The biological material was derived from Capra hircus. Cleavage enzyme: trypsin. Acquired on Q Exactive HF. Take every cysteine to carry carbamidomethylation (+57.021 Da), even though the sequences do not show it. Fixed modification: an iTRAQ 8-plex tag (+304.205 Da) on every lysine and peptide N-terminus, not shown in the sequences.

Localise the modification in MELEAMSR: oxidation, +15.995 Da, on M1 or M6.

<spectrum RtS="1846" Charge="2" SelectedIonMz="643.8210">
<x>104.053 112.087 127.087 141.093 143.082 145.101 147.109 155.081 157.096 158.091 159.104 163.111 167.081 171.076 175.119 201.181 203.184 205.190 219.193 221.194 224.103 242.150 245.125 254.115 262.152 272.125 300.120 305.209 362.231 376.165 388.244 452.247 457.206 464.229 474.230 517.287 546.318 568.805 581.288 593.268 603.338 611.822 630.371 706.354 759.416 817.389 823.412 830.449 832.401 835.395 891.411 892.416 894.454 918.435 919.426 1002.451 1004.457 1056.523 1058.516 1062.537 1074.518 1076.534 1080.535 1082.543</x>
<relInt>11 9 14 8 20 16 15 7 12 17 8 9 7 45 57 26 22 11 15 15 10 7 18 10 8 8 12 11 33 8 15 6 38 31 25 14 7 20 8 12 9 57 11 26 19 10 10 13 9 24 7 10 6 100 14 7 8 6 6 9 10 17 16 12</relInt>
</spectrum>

What is seen for y4 at 464.229, y6 at 706.354 and y7 at 835.395 fits M1 and does not fit M6. Answer: M1 (M[Oxidation]ELEAMSR).

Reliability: 99%
Fragment matches:
104.053	M immonium
112.087	R-NH3 immonium
158.091	y1-NH3
175.119	y1
224.103	y4-NH3^2
245.125	y2-NH3
262.152	y2
376.165	y3-NH3
452.247	b1
464.229	y4
581.288	b2
593.268	y5
611.822	precursor-CH4SO^2
630.371	b3-CH4SO
706.354	y6
759.416	b4-CH4SO
817.389	y7-H2O
823.412	b4
835.395	y7
894.454	b5